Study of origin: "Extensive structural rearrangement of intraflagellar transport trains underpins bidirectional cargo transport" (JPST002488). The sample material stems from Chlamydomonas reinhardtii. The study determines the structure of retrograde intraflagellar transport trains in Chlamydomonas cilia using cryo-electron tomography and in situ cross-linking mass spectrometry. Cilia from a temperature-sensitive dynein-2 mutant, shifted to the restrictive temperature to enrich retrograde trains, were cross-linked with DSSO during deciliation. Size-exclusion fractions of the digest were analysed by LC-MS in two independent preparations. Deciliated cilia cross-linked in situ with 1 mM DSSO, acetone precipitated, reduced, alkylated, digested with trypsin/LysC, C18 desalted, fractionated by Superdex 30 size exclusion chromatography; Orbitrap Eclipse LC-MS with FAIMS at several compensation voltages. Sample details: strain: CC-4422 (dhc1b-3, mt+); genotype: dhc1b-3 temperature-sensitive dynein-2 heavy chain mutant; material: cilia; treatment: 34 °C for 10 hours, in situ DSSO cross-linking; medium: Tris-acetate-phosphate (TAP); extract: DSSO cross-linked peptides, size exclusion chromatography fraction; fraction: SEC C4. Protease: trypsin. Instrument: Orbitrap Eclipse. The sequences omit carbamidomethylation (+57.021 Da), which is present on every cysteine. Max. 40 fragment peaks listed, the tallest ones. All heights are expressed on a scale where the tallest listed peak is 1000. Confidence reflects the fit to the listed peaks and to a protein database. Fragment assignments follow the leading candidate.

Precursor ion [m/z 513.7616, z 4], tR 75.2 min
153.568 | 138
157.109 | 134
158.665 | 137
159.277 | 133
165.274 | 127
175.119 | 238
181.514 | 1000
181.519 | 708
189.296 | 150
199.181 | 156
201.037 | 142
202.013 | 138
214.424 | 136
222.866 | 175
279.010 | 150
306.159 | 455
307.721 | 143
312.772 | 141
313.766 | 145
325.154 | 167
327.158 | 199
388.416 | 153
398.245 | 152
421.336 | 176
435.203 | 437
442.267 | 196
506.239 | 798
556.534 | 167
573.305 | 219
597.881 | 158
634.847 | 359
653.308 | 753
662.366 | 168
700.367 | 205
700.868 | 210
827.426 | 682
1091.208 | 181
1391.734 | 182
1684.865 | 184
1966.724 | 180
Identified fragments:
y1-H2O: 157.109
y1: 175.119
y2: 306.159
y5^2: 327.158
y3: 435.203
KELA internal: 442.267
y4: 506.239
b11^2: 634.847
y5: 653.308
b12^2: 700.367
b12^2 13C: 700.868
b7: 827.426
Best candidate: ERLEEAVKELAMFAEMR
ID confidence: 90%
Modified residues: none | Elemental formula: C88H146N24O28S2 | Error: -0.3 ppm | Intensity explained: 45% | Cleavages seen: 7 of 16 | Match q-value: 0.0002 | Protein: Uncharacterized protein (CHLRE_12g489250v5, A0A2K3D268) | Position in protein: 726-742 | Neutral mass: 2051.017 Da | Order not shown by the fragments: E1-V7, K8-A11